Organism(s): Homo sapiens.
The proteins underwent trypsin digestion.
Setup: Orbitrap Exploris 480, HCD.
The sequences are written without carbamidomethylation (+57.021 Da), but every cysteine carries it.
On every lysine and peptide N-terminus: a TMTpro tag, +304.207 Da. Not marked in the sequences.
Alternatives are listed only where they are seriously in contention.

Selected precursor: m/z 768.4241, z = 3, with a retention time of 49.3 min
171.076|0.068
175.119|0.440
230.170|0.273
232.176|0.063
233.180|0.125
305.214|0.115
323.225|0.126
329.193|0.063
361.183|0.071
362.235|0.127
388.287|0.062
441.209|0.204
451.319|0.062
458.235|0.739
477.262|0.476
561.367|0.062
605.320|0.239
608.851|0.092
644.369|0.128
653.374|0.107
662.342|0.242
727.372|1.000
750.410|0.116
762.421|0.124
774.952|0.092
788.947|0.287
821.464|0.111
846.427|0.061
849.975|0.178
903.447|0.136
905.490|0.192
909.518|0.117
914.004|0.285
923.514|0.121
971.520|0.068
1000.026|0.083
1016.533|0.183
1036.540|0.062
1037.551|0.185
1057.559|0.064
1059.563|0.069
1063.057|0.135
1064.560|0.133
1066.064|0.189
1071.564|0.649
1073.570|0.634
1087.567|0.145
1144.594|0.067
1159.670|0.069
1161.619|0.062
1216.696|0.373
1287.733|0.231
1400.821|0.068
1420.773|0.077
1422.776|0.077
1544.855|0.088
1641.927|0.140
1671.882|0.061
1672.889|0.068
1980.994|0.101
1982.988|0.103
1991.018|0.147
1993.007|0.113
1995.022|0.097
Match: GDQGPSGLAGKP[Oxidation]GVPGER
Confidence: 70%
Next best: something unlisted (prob. 30%)
Marked peaks: 175.119 y1 | 361.183 y3 | 458.235 y4 | 727.372 y7 | 1159.670 y8 | 1216.696 y9 | 608.851 y9++ | 1287.733 y10 | 644.369 y10++ | 1400.821 y11 | 1641.927 y14 | 821.464 y14++ | 849.975 y15++ | 914.004 y16++ | 971.520 y17++ | 362.235 b1 | 477.262 b2 | 605.320 b3 | 662.342 b4 | 846.427 b6 | 903.447 b7 | 1016.533 b8 | 1087.567 b9 | 1144.594 b10 | 788.947 b11++ | 923.514 b14++ | 441.209 y4-NH3 | 905.490 y16-NH3++ | 762.421 p-H2O+++ | 171.076 int. P[Oxidation]G | 561.367 int. AGK | 305.214 whole tag